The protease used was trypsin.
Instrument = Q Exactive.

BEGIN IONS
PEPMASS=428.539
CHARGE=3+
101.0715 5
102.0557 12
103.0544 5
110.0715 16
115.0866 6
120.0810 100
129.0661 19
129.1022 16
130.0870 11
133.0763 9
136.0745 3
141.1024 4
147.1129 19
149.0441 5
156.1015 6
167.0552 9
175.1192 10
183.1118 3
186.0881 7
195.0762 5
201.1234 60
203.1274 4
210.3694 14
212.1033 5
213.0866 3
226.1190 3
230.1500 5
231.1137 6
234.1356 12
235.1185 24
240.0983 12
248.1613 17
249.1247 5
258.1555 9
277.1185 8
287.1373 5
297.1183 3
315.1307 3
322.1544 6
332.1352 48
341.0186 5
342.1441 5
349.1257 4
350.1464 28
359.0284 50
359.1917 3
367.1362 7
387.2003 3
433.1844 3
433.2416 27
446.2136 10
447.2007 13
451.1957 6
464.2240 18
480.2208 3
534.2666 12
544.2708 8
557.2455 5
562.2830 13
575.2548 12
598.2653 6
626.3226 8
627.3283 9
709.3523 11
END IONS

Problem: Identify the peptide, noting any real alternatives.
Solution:
- HPDPQFEGQTK - 99%

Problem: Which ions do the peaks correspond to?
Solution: Imm-F at 120.08, b3-18 at 332.14, b3 at 350.15, y4 at 433.24, b2 at 235.12, y1 at 147.11, y2 at 248.16, y1-18 at 129.10, Imm-H at 110.07, y5 at 562.28, b4 at 447.20, Imm-E at 102.06, b5 at 575.25, y6 at 709.35, y1-17 at 130.09, internal FE at 277.12, y5-18 at 544.27, internal GQ at 186.09, a3 at 322.15, b5-18 at 557.25, internal GQT at 287.14, Imm-Q at 101.07, internal FE-28 at 249.12, y2-18 at 230.15, internal EGQ-18 at 297.12, internal PQ at 226.12, internal PD at 213.09, y3-17 at 359.19, internal EGQ at 315.13

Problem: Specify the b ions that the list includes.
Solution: b2, b3, b4 and b5.

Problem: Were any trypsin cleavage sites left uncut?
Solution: None present.